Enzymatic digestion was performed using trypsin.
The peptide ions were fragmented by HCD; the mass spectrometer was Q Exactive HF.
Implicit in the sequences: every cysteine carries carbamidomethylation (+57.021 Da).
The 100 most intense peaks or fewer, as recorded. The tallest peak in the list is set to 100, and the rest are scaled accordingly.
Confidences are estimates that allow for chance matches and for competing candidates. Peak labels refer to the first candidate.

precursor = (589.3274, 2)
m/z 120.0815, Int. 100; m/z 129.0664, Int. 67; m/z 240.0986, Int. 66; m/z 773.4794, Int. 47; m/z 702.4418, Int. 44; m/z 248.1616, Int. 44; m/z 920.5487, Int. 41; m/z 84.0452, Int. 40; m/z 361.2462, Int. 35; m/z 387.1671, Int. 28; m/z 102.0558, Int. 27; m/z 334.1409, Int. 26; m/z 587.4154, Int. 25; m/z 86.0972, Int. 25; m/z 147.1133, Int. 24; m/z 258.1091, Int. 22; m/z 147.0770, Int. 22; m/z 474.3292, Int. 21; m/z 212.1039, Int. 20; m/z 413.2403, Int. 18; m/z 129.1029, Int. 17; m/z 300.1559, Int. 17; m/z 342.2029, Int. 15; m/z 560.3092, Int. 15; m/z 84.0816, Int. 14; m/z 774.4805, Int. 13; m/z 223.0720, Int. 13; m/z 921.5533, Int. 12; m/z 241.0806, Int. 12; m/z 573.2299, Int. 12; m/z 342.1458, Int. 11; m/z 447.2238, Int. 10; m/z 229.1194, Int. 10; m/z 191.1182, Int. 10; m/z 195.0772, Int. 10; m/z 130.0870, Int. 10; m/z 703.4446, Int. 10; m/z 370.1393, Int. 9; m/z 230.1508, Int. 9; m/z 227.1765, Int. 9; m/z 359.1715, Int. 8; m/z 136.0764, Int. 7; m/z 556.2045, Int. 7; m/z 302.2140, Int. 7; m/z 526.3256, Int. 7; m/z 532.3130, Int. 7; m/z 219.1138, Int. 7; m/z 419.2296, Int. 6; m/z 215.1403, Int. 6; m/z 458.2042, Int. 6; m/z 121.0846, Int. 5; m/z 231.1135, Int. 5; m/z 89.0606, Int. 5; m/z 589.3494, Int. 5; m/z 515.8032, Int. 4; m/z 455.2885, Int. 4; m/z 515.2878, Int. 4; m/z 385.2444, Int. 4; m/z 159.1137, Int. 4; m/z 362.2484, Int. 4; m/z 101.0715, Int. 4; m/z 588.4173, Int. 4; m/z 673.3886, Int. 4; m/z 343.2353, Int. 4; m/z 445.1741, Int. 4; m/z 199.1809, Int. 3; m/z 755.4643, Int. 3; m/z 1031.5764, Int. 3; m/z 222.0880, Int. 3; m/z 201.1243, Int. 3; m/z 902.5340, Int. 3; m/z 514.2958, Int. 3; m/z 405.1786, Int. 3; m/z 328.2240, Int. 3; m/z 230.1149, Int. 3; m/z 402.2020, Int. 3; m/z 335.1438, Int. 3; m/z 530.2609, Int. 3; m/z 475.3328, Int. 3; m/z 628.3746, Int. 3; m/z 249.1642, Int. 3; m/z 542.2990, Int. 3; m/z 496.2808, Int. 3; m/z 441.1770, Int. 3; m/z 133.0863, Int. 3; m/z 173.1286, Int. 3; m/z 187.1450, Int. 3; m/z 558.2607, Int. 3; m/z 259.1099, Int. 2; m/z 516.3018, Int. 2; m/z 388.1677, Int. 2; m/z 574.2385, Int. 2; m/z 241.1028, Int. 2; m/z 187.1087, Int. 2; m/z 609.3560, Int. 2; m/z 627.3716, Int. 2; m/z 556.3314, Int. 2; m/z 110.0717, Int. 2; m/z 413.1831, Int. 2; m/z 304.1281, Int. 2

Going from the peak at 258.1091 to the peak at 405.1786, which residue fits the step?
Gap: 147.0695 | Match: phenylalanine (F) | Residue mass: 147.0684

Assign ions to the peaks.
147.1133 (y1); 248.1616 (y2); 361.2462 (y3); 474.3292 (y4); 587.4154 (y5); 702.4418 (y6); 773.4794 (y7); 920.5487 (y8); 258.1091 (b2); 405.1786 (b3); 129.1029 (y1-H2O); 130.0870 (y1-NH3); 230.1508 (y2-H2O); 343.2353 (y3-H2O); 755.4643 (y7-H2O); 902.5340 (y8-H2O); 1031.5764 (y9-NH3); 515.8032 (y9-H2O^2); 240.0986 (b2-H2O); 241.0806 (b2-NH3); 387.1671 (b3-H2O); 458.2042 (b4-H2O); 573.2299 (b5-H2O); 102.0558 (a1); 230.1149 (a2); 187.1450 (internal LT-CO); 191.1182 (internal FA-CO); 199.1809 (internal LL-CO); 201.1243 (internal DL-CO); 215.1403 (internal LT); 219.1138 (internal FA); 227.1765 (internal LL); 229.1194 (internal DL); 300.1559 (internal ADL); 328.2240 (internal LLT); 334.1409 (internal FAD); 342.2029 (internal DLL); 413.2403 (internal ADLL); 447.2238 (internal FADL); 455.2885 (internal DLLL); 84.0452 (imm. E-H2O); 84.0816 (imm. K-NH3); 86.0972 (imm. L/I); 101.0715 (imm. Q); 120.0815 (imm. F); 121.0846 (imm. F isotope); 241.1028 (b2-H2O isotope); 249.1642 (y2 isotope); 259.1099 (b2 isotope); 335.1438 (internal FAD isotope); 362.2484 (y3 isotope); 388.1677 (b3-H2O isotope); 475.3328 (y4 isotope); 516.3018 (y9-H2O^2 isotope); 574.2385 (b5-H2O isotope); 588.4173 (y5 isotope); 703.4446 (y6 isotope); 774.4805 (y7 isotope); 921.5533 (y8 isotope)

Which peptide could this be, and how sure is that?
1. EQFADLLLTK (near certain, 99%)

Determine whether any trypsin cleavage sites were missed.
There are none.

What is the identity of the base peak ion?
The peak at m/z 120.0815 is assigned to imm. F, which represents the immonium ion of phenylalanine.

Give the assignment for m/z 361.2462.
It is y3 at m/z 361.2462: the last 3 residues (LTK), charge 1+.